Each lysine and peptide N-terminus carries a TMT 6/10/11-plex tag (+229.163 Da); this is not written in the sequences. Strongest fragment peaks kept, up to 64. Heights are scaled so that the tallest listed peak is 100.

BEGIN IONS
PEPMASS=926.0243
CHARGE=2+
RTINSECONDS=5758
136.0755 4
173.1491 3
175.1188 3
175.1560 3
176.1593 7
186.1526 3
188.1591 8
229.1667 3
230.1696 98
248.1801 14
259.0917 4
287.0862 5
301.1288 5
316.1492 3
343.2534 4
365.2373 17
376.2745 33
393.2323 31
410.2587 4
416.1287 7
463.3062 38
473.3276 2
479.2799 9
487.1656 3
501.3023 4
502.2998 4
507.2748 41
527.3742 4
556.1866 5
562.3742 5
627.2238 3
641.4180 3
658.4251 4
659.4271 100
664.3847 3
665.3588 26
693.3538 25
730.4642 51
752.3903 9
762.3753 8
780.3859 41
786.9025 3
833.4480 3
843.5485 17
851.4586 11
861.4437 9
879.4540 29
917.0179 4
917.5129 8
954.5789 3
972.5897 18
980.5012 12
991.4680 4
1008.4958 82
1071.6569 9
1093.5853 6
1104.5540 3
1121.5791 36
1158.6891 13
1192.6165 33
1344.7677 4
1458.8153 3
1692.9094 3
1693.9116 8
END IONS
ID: YNWSVEIAPVSK
Chance of being right: 99%
Modified residues: only the fixed ones
Mass error: -0.2 ppm
Share of listed intensity explained: 88%
From protein: 60S ribosomal export protein NMD3 (Nmd3, Q9UB80)
Organism: Drosophila melanogaster
Stretches of unproven order: none
Peak labels:
136.08: immonium Y
230.17: intact tag
301.13: int. NW
316.15: int. SVE
365.24: a1
376.27: y1
393.23: b1
463.31: y2
479.28: a2
507.27: b2
562.37: y3
641.42: y4-18
659.43: y4
665.36: a3
693.35: b3
730.46: y5
752.39: a4
762.38: b4-18
780.39: b4
843.55: y6
851.46: a5
861.44: b5-18
879.45: b5
917.02: precursor-18^2+
917.51: precursor-17^2+
954.58: y7-18
972.59: y7
980.50: a6
991.47: b6-17
1008.50: b6
1071.66: y8
1093.59: a7
1104.55: b7-17
1121.58: b7
1158.69: y9
1192.62: b8
1344.77: y10
1458.82: y11

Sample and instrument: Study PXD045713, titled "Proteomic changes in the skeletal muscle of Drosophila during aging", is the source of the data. Sample organism: Drosophila melanogaster. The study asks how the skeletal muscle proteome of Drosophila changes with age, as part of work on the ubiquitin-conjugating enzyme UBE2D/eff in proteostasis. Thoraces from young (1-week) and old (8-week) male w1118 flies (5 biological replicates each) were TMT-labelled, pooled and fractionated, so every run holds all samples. Conditions of this sample: run type: fraction series; strain: w1118; material: thorax (skeletal muscle), male; mixed conditions: age 1 week and 8 weeks; fraction: 2. The protease here was trypsin. Recorded with HCD fragmentation (instrument: Orbitrap Fusion).